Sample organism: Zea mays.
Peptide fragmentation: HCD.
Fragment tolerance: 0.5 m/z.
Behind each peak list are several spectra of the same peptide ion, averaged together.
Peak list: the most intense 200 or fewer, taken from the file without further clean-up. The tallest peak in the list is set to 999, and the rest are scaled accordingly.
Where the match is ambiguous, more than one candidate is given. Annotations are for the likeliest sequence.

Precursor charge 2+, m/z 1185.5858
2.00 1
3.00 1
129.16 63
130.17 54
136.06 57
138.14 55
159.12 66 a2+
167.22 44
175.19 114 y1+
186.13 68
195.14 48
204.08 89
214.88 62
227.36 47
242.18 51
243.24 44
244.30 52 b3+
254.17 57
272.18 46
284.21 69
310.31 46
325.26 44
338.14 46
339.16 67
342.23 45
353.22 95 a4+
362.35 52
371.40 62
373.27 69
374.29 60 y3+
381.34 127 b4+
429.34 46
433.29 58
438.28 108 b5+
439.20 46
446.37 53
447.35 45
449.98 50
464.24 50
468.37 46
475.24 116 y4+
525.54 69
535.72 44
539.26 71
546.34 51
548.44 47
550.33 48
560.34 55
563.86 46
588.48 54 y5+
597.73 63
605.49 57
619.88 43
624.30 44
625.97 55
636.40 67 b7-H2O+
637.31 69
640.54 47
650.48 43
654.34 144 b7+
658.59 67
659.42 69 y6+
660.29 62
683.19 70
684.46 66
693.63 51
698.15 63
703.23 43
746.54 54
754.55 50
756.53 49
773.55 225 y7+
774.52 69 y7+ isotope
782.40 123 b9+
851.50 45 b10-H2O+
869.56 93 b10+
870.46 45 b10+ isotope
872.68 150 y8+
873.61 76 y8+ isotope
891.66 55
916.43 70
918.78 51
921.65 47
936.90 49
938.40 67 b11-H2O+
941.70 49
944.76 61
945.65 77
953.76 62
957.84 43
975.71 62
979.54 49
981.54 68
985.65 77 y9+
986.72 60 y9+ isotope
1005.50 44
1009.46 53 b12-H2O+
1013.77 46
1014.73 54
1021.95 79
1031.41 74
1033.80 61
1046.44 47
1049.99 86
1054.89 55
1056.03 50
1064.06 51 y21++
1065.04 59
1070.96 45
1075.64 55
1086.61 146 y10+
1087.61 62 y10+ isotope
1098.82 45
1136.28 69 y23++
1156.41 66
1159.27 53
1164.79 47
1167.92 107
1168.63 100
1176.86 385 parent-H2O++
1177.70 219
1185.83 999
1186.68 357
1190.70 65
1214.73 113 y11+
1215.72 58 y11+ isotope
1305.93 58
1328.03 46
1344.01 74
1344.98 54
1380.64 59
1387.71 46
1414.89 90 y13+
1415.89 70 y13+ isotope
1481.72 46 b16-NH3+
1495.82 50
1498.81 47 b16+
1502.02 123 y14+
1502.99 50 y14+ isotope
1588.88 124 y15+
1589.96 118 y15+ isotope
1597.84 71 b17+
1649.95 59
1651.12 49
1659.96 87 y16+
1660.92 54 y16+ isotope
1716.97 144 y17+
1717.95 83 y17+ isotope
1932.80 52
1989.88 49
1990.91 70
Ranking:
  VSGHGSEGASSAEQTLVNALTQAR, confident, 99%
Mods: none; Chemical formula: C96H160N32O38; Calculated monoisotopic mass: 2369.1571 Da; Cleavages seen: 19 of 23